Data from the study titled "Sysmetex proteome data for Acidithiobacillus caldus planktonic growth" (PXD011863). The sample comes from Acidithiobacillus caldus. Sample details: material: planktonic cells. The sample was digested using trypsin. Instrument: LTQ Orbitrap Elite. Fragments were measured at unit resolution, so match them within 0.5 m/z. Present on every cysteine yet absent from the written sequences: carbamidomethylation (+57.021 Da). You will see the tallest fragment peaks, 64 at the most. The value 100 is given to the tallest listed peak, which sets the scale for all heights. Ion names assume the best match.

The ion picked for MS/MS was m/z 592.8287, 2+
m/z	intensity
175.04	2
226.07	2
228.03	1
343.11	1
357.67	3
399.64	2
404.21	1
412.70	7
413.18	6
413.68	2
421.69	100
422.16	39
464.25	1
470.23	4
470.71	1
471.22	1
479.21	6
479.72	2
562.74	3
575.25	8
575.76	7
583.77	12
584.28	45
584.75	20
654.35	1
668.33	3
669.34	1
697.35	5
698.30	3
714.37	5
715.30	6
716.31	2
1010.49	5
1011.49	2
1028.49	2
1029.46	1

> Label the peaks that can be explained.
175.04 (y(1)+); 714.37 (y(6)+); 357.67 (y(6)++); 421.69 (y(7)++); 479.21 (y(8)++); 1010.49 (b(9)+); 697.35 (y(6)-NH3+); 412.70 (y(7)-H2O++); 470.23 (y(8)-H2O++); 584.28 (p-H2O++); 584.75 (p-NH3++); 1011.49 (b(9)+ M+1)

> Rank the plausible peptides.
1. NLDKPTGQRR (prob. 99%)

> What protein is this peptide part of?
Cell division protein FtsZ (ftsZ, A0A1E7YMY9), residues 345 to 354.

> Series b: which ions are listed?
b9.

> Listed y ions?
y1, y6, y7 and y8.